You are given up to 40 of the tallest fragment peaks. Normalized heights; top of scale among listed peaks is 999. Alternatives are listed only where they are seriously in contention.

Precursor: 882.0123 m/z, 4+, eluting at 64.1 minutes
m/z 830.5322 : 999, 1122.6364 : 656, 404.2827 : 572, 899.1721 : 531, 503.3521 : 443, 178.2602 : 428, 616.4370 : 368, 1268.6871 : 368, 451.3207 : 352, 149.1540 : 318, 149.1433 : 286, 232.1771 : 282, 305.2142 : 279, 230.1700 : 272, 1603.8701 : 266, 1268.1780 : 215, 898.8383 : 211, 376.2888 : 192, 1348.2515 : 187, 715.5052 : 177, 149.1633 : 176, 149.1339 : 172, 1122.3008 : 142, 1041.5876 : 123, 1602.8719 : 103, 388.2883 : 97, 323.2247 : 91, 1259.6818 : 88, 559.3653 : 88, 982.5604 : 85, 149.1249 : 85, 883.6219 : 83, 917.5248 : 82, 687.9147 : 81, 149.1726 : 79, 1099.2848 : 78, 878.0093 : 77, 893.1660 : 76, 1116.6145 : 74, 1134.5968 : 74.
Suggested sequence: [TMTpro]-VVIVDPETNK[TMTpro]EMSVQEAYK[TMTpro]K[TMTpro] at M+1 (prob. 75%); alternatively [TMTpro]-VVIVDPETN[Deamidated]K[TMTpro]EMSVQEAYK[TMTpro]K[TMTpro] (prob. 10%)
A deamidated peptide is hard to tell from a heavier isotope of the unmodified one.
Neutral mass: 3524.020 Da (M+1 peak)
Peak identities (first sequence): b5 830.5322; b1 404.2827; y15+++ iso1 899.1721; b2 503.3521; b3 616.4370; y1 451.3207; whole tag 305.2142; y15+++ 898.8383; a1 376.2888; b4 715.5052; y4++ 559.3653; b12++ 982.5604; y2 883.6219; y6++ 687.9147

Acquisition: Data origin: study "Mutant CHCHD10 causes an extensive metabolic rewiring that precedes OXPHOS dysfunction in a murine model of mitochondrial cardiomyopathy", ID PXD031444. This sample is of Mus musculus origin. The proteins underwent trypsin digestion. Fragmentation was carried out by HCD, with Orbitrap Fusion Lumos as the instrument.